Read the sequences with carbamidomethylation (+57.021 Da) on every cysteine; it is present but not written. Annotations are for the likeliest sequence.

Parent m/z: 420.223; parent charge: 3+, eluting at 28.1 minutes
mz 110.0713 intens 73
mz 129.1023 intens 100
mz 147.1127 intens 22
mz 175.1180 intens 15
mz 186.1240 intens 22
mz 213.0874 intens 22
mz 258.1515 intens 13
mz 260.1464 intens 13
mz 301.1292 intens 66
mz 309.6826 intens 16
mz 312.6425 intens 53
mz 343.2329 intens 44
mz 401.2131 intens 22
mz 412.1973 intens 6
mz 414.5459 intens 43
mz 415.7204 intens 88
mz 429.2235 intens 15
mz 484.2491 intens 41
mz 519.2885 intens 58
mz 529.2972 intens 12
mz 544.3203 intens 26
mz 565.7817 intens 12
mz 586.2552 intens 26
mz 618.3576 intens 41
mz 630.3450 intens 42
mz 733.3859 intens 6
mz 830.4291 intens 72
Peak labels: 110.0713 imm(H) | 175.1180 y1+ | 213.0874 int(PD) | 260.1464 y4++ | 301.1292 int(YH) | 309.6826 y5++ | 312.6425 b5-NH3++ | 412.1973 b3-NH3+ | 414.5459 parent-NH3+++ | 415.7204 y7++ | 429.2235 b3+ | 484.2491 y8++ | 519.2885 y4+ | 565.7817 y9++ | 618.3576 y5+ | 733.3859 y6+ | 830.4291 y7+
Call: KYHPDVSKER
Probability correct: 0.99
Other possibilities: none in contention
Modified residues: none
Explained intensity: 66%
Protein: Curved DNA-binding protein (cbpA, Q88DH7)
Order taken from the database: S7-E9

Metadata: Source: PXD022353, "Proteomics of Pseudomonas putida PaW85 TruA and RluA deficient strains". Material from Pseudomonas putida KT2440 was analysed. For digestion, trypsin was used. Note that the instrument was LTQ Orbitrap XL.